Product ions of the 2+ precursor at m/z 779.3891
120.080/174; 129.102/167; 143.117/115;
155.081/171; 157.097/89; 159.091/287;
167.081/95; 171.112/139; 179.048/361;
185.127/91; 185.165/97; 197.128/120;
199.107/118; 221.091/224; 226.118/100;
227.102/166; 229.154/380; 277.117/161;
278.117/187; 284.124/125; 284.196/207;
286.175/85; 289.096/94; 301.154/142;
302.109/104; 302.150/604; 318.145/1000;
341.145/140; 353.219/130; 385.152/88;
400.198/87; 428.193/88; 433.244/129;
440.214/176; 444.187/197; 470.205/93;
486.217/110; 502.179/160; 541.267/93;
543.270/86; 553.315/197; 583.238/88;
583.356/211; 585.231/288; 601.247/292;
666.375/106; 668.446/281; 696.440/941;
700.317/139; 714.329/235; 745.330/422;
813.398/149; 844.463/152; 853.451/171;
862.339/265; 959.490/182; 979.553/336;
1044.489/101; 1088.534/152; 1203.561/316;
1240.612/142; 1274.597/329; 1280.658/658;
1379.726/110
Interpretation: VRDVLLPGEWDVC[Carbamidomethyl]
ID confidence: 90%
Modified residues: carbamidomethylation on C13
Calculated monoisotopic mass: 1556.7657 Da
Error: -1.3 ppm
Intensity explained: 31%
Backbone bonds with an ion: 5 of 12
Order not fixed by the main ion series: V1-L5, P7-E9, W10-D11
Matched peaks:
120.080/174 <?>; 129.102/167 <?>; 143.117/115 <?>;
155.081/171 <?>; 157.097/89 <?>; 159.091/287 <W immonium>;
167.081/95 <?>; 171.112/139 <?>; 179.048/361 <y1>;
185.127/91 <?>; 185.165/97 <?>; 197.128/120 <?>;
199.107/118 <?>; 221.091/224 <?>; 226.118/100 <?>;
227.102/166 <?>; 229.154/380 <?>; 277.117/161 <?>;
278.117/187 <y2>; 284.124/125 <int(PGE)>; 284.196/207 <?>;
286.175/85 <?>; 289.096/94 <?>; 301.154/142 <?>;
302.109/104 <?>; 302.150/604 <?>; 318.145/1000 <?>;
341.145/140 <?>; 353.219/130 <?>; 385.152/88 <?>;
400.198/87 <?>; 428.193/88 <?>; 433.244/129 <?>;
440.214/176 <?>; 444.187/197 <?>; 470.205/93 <int(PGEW)>;
486.217/110 <?>; 502.179/160 <?>; 541.267/93 <?>;
543.270/86 <?>; 553.315/197 <?>; 583.238/88 <?>;
583.356/211 <b5>; 585.231/288 <int(PGEWD)>; 601.247/292 <?>;
666.375/106 <?>; 668.446/281 <a6>; 696.440/941 <b6>;
700.317/139 <?>; 714.329/235 <?>; 745.330/422 <?>;
813.398/149 <?>; 844.463/152 <?>; 853.451/171 <?>;
862.339/265 <y7>; 959.490/182 <?>; 979.553/336 <b9>;
1044.489/101 <?>; 1088.534/152 <?>; 1203.561/316 <?>;
1240.612/142 <?>; 1274.597/329 <?>; 1280.658/658 <b11>;
1379.726/110 <b12>

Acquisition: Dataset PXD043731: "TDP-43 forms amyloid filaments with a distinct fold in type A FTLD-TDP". Species of origin: Homo sapiens. The digesting enzyme was chymotrypsin. Measured on Orbitrap Eclipse (HCD).